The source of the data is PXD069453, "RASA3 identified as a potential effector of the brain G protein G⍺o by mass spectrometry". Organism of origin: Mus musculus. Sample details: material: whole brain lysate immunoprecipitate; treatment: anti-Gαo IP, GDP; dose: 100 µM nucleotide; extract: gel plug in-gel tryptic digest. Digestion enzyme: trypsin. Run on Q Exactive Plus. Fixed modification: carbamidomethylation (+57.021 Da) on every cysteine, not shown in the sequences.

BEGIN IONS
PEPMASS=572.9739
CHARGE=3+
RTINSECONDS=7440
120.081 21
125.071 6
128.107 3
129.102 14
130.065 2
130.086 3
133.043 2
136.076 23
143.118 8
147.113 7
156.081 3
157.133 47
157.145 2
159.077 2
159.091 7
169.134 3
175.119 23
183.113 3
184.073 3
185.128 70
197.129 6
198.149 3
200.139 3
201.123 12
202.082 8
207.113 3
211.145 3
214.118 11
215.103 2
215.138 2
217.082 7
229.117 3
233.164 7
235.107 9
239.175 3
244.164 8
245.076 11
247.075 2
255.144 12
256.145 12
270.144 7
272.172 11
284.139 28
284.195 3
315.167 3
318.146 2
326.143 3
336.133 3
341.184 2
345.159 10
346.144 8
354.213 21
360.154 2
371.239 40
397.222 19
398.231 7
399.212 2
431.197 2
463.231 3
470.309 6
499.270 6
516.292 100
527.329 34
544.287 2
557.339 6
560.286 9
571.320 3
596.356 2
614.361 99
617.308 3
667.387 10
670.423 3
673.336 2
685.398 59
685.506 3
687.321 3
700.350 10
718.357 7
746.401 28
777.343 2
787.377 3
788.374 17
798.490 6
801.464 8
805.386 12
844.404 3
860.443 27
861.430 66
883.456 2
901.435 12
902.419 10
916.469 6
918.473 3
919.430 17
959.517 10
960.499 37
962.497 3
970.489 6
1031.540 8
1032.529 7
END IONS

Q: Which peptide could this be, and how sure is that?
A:
1. PWIYGTSNLASGVPVR | 0.99

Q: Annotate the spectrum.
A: 136.076 -> imm. Y, 159.091 -> imm. W, 175.119 -> y1, 256.145 -> a2, 284.139 -> b2, 315.167 -> internal-SNL, 341.184 -> internal-SGVP, 354.213 -> y3-NH3, 371.239 -> y3, 397.222 -> b3, 463.231 -> internal-WIY, 470.309 -> y4, 527.329 -> y5, 560.286 -> b4, 596.356 -> y6-H2O, 614.361 -> y6, 617.308 -> b5, 667.387 -> y7-H2O, 685.398 -> y7, 700.350 -> b6-H2O, 718.357 -> b6, 787.377 -> b7-H2O, 798.490 -> y8, 805.386 -> b7, 919.430 -> b8

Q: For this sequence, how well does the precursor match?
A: +0.2 ppm, based on a calculated m/z of 572.9738.